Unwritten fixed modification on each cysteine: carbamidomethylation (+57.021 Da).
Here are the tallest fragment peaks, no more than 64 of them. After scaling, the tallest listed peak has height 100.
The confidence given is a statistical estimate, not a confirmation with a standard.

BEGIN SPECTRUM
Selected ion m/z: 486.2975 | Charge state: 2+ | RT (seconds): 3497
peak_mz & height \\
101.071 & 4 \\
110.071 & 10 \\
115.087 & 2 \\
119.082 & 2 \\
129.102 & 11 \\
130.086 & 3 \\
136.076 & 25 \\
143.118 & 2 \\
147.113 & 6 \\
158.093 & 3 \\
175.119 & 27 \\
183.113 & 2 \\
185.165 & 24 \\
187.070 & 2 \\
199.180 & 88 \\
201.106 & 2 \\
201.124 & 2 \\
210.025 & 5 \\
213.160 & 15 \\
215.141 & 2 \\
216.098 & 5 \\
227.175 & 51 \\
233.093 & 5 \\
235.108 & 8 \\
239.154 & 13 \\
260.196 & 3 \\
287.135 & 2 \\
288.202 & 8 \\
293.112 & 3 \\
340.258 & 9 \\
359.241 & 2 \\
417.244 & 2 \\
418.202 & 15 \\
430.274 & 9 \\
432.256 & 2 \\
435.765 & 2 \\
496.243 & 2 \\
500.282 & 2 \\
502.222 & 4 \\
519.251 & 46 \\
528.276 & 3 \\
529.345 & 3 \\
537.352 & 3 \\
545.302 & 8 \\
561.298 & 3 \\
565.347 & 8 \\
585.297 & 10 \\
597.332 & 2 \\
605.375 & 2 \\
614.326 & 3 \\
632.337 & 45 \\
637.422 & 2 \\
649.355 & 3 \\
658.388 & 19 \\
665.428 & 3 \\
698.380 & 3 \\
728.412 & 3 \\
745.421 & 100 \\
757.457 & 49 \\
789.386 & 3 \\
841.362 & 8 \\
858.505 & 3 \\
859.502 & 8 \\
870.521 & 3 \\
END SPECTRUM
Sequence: LILLTGGER
Certainty: 0.99
Chemical formula: C43H78N12O13
Precursor mass error: -0.7 ppm
Bonds covered: 6 of 8
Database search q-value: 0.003
Measured neutral mass: 970.580 Da
Matched peaks: y1-NH3 158.09 | y1 175.12 | int(GE) 187.07 | a2 199.18 | int(LT) 215.14 | int(TGG) 216.10 | b2 227.18 | y2-NH3 287.14 | b3 340.26 | y4 418.20 | y5-NH3 502.22 | y5 519.25 | y6-H2O 614.33 | y6 632.34 | y7 745.42 | y8 858.51

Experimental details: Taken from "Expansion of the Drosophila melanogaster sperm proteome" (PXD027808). organism=Drosophila melanogaster. Recorded for this sample: strain: w1118; material: sperm from seminal vesicles; time: 7 days old; medium: cornmeal medium. Proteins were proteolysed with trypsin. Data acquired on Q Exactive.